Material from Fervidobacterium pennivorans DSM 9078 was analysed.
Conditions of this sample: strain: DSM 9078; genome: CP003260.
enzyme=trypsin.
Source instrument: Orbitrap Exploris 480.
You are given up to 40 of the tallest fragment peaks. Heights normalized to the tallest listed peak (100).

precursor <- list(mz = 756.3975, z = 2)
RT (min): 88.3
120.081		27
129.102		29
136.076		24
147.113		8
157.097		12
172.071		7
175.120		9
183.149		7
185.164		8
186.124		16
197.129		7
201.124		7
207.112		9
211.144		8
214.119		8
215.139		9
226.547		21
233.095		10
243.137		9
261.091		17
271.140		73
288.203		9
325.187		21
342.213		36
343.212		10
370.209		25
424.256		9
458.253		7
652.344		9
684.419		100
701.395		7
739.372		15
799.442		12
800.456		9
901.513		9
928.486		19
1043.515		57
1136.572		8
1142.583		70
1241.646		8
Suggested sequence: VGNVVDEDPLWRL 99%
Elemental formula: C68H106N18O21
Calculated monoisotopic mass: 1510.7780 Da
Precursor error: +1.6 ppm
Bonds covered: 8 of 12
Protein's organism: Fervidobacterium pennivorans
Measured neutral mass: 1510.780 Da
Peak annotations: 129.102: a2, 157.097: b2, 172.071: internal GN, 183.149: internal PL-CO, 186.124: internal NV-CO, 211.144: internal PL, 214.119: internal NV, 271.140: b3, 288.203: y2, 342.213: a4, 370.209: b4, 684.419: y5, 799.442: y6, 928.486: y7, 1043.515: y8, 1142.583: y9, 1241.646: y10